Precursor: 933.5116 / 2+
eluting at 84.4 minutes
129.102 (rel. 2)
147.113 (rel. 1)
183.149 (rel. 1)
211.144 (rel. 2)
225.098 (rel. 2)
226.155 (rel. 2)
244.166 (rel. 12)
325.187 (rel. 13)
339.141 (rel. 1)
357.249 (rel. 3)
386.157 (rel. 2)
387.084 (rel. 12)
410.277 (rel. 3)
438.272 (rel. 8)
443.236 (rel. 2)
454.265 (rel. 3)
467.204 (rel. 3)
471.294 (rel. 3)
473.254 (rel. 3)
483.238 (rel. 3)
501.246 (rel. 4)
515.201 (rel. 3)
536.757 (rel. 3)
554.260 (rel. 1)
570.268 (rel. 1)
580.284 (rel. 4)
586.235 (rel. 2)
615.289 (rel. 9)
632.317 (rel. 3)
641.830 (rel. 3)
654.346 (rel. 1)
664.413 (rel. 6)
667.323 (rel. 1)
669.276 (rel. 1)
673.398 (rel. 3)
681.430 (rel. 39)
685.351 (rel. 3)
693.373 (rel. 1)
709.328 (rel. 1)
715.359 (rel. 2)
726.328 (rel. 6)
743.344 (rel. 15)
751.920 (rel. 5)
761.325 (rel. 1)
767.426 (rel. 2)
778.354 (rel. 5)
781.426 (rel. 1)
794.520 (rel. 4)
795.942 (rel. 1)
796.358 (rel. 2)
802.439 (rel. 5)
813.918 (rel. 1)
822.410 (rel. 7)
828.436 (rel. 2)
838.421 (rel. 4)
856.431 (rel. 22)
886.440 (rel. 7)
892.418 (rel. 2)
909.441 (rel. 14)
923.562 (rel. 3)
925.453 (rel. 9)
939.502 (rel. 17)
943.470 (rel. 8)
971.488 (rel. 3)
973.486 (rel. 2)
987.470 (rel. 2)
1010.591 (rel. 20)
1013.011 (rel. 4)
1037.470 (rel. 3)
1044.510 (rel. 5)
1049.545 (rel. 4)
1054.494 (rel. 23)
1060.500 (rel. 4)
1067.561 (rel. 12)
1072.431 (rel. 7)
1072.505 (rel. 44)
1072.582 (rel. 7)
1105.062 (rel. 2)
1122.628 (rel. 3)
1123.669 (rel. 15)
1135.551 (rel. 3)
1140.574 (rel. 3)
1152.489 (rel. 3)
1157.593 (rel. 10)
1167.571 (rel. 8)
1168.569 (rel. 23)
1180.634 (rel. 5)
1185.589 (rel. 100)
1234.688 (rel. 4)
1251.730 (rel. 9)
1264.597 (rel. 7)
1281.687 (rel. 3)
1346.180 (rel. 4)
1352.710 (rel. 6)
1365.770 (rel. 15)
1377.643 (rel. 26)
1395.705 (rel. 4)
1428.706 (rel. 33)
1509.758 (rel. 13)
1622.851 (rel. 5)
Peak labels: 129.102 y1-18 | 147.113 y1 | 183.149 internal IP-28 | 211.144 internal IP | 225.098 internal SH | 226.155 y2-18 | 244.166 y2 | 325.187 internal PLN | 339.141 internal SHN | 357.249 y3 | 438.272 internal IPLN | 454.265 y4-17 | 471.294 y4 | 473.254 a4 | 483.238 b4-18 | 501.246 b4 | 536.757 b9^2 | 615.289 b5 | 641.830 b11^2 | 664.413 y6-17 | 681.430 y6 | 726.328 b6-17 | 743.344 b6 | 751.920 y13^2 | 794.520 y7 | 828.436 a7 | 838.421 b7-18 | 856.431 b7 | 923.562 y8 | 925.453 b8-18 | 943.470 b8 | 1010.591 y9 | 1044.510 a9 | 1054.494 b9-18 | 1072.505 b9 | 1123.669 y10 | 1157.593 a10 | 1167.571 b10-18 | 1168.569 b10-17 | 1185.589 b10 | 1234.688 y11-17 | 1251.730 y11 | 1365.770 y12 | 1509.758 b13 | 1622.851 b14
Best hit: YLSHNQLSEIPLNLPK
Reliability: confident
Formula: C85H136N22O25; Calculated mass: 1865.0047 Da; Mass error: +2.1 ppm; Matched intensity: 65%; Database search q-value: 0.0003; From protein: Asporin (Aspn, Q99MQ4); Location: 149-164; Protein's organism: Mus musculus; Measured neutral mass: 1865.009 Da; Stretches of unproven order: Y1-S3

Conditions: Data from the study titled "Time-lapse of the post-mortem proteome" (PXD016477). Derived from Mus musculus. Sample details: strain: CBB6F1; material: mandible (dentary); genotype: wild type; treatment: post-mortem at 21 °C; time: 24 h post-mortem. The protease here was trypsin. Tandem mass spectra were obtained on Q Exactive.